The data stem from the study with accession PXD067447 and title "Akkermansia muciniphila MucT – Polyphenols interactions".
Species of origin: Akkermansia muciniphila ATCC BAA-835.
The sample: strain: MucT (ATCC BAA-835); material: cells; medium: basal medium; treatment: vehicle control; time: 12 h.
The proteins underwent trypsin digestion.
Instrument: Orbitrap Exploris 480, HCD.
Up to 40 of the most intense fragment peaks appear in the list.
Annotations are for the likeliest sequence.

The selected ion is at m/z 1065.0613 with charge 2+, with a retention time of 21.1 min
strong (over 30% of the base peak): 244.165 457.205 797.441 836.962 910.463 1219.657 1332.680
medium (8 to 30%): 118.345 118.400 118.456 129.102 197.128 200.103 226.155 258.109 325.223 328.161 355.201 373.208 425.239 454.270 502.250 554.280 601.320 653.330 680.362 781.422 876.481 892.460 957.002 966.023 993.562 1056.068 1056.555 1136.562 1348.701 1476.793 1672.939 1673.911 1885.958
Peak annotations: 244.165: y2 +PK, 373.208: y3 +E, 502.250: y4 +E, 601.320: y5 +V, 797.441: y7 +PV, 993.562: y9 +PV, 1219.657: y11 +PE, 1348.701: y12 +E, 1476.793: y13 +K, 836.962: y15++ +PV, 200.103: b2 +AQ, 328.161: b3 +Q, 457.205: b4 +E, 653.330: b6 +PV, 781.422: b7 +K, 910.463: b8 +E, 1136.562: b10 +PE, 1332.680: b12 +PV, 1885.958: b17, 129.102: y1-H2O, 226.155: y2-H2O, 355.201: y3-H2O, 957.002: y17-NH3++, 892.460: b8-H2O, 1056.555: p-NH3++, 197.128: int. PV, 258.109: int. QE, 325.223: int. PVK, 425.239: int. PVVE, 454.270: int. EPVK, 554.280: int. PVVEE, 680.362: int. PVKEPE
Proposed peptide: AQQEPVKEPEPVPVVEEPK, high
Mods: none
Precursor error: +1.3 ppm
Intensity explained: 88%
Bond coverage: 12 of 18
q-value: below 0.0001